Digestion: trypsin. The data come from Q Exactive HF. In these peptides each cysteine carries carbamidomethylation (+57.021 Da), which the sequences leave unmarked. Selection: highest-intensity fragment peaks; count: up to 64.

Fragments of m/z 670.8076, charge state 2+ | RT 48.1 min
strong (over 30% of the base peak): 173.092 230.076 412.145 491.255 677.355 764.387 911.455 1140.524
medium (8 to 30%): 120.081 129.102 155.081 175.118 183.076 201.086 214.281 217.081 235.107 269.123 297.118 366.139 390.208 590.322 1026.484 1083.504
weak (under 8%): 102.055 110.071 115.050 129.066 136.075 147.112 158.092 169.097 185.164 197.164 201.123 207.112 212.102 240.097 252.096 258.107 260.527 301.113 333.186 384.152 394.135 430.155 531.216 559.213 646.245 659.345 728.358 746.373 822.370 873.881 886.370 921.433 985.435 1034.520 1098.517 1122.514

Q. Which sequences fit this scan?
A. EAGGDFSSVTGGTR
How sure: 99%
Could also be: -

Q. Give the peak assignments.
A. [(102.055, "a1"), (115.050, "int. GG"), (120.081, "imm. F"), (129.066, "int. AG"), (158.092, "y1-17"), (173.092, "a2"), (175.118, "y1"), (183.076, "b2-18"), (201.086, "b2"), (201.123, "int. VT"), (207.112, "int. FS-28"), (230.076, "int. GGD"), (235.107, "int. FS"), (240.097, "b3-18"), (258.107, "b3"), (297.118, "b4-18"), (301.113, "int. AGGD"), (333.186, "y3"), (390.208, "y4"), (412.145, "b5-18"), (430.155, "b5"), (491.255, "y5"), (559.213, "b6-18"), (590.322, "y6"), (646.245, "b7-18"), (659.345, "y7-18"), (677.355, "y7"), (746.373, "y8-18"), (764.387, "y8"), (911.455, "y9"), (1026.484, "y10"), (1083.504, "y11"), (1122.514, "y12-18"), (1140.524, "y12")]

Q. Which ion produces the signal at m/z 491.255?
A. The peak at m/z 491.255 is y5: the last 5 residues (TGGTR), charge 1+.

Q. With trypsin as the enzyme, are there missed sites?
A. None were missed.